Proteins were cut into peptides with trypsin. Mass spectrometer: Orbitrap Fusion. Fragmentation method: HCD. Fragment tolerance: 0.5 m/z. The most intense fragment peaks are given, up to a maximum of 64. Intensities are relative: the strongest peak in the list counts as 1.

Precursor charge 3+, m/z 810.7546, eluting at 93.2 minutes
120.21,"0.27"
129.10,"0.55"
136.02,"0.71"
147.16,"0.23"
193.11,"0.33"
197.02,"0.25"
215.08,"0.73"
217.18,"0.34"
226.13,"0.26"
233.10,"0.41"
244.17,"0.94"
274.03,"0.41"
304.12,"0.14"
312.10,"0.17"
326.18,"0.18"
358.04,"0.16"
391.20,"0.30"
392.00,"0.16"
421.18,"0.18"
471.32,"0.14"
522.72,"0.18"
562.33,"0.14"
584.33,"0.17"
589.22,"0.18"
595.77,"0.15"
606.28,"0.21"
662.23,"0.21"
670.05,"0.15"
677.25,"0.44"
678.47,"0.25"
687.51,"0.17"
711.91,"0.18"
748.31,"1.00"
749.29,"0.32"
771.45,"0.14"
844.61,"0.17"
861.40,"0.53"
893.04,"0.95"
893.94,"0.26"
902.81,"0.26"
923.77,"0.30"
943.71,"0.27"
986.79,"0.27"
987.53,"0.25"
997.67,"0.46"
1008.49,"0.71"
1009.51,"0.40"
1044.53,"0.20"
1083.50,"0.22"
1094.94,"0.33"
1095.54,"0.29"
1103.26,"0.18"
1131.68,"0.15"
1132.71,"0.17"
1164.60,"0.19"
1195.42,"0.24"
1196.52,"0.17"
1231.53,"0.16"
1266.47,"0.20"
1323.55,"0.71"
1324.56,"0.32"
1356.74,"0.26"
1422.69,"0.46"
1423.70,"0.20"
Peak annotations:
147.16	y1
244.17	y2
391.20	y3
606.28	y5
677.25	y6
748.31	y7
861.40	y8
1008.49	y9
1164.60	y11
923.77	y18++
997.67	y19++
274.03	b3
1195.42	b11
1266.47	b12
1323.55	b13
662.23	b13++
1422.69	b14
711.91	b14++
129.10	y1-H2O
226.13	y2-H2O
589.22	y5-NH3 or b11-H2O++
136.02	imm(Y)
749.29	y7 iso1
1009.51	y9 iso1
1196.52	b11 iso1
1324.56	b13 iso1
1423.70	b14 iso1
ID: SDAYFVLRDGAAGVFLAANTFPK
Confidence: 0.99
PTMs: none | Molecular formula: C113H168N28O32 | Calculated monoisotopic mass: 2429.2379 Da | Error: +1.7 ppm | Explained intensity: 54% | Bond coverage: 14 of 22 | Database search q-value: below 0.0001 | Residues whose order the peaks leave open: S1-A3, V6-A11, N19-T20